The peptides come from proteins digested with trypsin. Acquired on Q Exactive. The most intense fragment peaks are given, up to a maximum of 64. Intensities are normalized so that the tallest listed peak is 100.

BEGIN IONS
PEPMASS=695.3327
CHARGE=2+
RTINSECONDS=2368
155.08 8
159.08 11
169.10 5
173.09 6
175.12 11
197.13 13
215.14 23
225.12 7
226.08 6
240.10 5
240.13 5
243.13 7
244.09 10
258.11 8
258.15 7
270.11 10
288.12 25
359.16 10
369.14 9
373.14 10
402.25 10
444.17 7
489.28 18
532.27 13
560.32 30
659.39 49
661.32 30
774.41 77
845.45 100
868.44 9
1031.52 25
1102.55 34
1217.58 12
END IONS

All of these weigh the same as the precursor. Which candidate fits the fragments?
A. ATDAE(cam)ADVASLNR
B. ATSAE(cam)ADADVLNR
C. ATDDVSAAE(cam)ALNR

A, that is, ATDAE(cam)ADVASLNR. Looking at matched b and y ions, we get 13 for A, 4 for B and 6 for C.

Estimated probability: 90%
Fragment assignments:
* 175.12 = y1
* 402.25 = y3
* 489.28 = y4
* 560.32 = y5
* 659.39 = y6
* 774.41 = y7
* 845.45 = y8
* 1031.52 = y9
* 1102.55 = y10
* 1217.58 = y11
* 173.09 = b2
* 288.12 = b3
* 359.16 = b4
* 155.08 = b2-H2O
* 270.11 = b3-H2O
* 159.08 = internal-AS
* 240.10 = internal-AE(cam)-H2O
* 240.13 = internal-VAS-H2O
* 258.11 = internal-AE(cam)
* 258.15 = internal-VAS
* 373.14 = internal-DAE(cam)
* 444.17 = internal-DAE(cam)A